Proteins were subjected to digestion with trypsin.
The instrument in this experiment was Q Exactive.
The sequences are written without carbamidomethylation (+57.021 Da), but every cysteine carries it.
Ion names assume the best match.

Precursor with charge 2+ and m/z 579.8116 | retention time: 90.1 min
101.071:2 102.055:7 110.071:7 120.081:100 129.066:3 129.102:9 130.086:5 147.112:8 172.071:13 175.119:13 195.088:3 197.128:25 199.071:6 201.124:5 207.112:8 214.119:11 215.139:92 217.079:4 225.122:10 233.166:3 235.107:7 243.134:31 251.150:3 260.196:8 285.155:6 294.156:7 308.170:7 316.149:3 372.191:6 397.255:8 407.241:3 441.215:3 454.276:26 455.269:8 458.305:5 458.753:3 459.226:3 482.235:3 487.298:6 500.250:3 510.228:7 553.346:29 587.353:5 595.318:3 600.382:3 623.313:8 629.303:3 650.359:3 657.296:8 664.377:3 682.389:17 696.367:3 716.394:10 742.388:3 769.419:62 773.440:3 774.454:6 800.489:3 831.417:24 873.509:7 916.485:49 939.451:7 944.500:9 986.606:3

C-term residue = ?
K, that is, lysine.

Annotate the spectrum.
147.112  y1 +K
260.196  y2 +L
397.255  y3 +H
454.276  y4 +G
553.346  y5 +V
682.389  y6 +E
769.419  y7 +S
916.485  y8 +F
243.134  b2 +EL
129.102  y1-H2O
130.086  y1-NH3
664.377  y6-H2O
225.122  b2-H2O
372.191  b3-H2O
459.226  b4-H2O
441.215  b8-H2O²⁺
102.055  a1
215.139  a2
195.088  internal-GH
199.071  internal-SE-H2O
207.112  internal-FS-CO
217.079  internal-SE
235.107  internal-FS
251.150  internal-HL
294.156  internal-VGH
308.170  internal-GHL
316.149  internal-SEV
407.241  internal-VGHL
110.071  immonium H
120.081  immonium F

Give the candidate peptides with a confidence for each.
ELFSEVGHLK (confidence 99%)